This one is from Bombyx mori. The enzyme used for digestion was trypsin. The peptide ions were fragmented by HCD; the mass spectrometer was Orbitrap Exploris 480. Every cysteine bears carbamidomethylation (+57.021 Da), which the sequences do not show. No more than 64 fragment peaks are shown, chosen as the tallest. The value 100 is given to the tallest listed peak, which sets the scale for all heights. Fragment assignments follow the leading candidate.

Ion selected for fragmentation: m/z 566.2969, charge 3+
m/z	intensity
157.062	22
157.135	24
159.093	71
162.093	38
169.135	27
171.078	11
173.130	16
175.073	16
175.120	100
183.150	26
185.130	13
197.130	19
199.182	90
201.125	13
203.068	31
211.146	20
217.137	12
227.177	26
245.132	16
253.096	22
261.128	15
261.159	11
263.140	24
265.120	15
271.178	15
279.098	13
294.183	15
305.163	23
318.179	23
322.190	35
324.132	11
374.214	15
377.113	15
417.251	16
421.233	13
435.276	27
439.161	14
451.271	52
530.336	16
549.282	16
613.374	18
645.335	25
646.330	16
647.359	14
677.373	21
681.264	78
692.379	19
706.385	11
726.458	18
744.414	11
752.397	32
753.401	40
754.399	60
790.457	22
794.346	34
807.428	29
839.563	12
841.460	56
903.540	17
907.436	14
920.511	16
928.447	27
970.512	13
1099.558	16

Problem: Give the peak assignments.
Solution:
m/z 681.264: b6
m/z 794.346: b7
m/z 318.179: y3
m/z 790.457: y7
m/z 253.096: b2
m/z 677.373: y6
m/z 726.458: y7-CH4SO
m/z 613.374: y6-CH4SO
m/z 903.540: y8
m/z 417.251: y4
m/z 530.336: y5
m/z 907.436: b8
m/z 439.161: b4
m/z 261.159: y2
m/z 324.132: b3

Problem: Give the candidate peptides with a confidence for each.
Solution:
1) DHADQNILIM(ox)LVGNK 0.99

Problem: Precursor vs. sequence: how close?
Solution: +4.4 ppm, based on a calculated m/z of 566.2944.

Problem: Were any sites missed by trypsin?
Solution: No, none.

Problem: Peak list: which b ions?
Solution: b2, b3, b4, b6, b7 and b8.

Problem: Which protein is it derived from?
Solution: Ras-related GTP-binding protein Rab11 (Q19KB8), residues 111 to 125.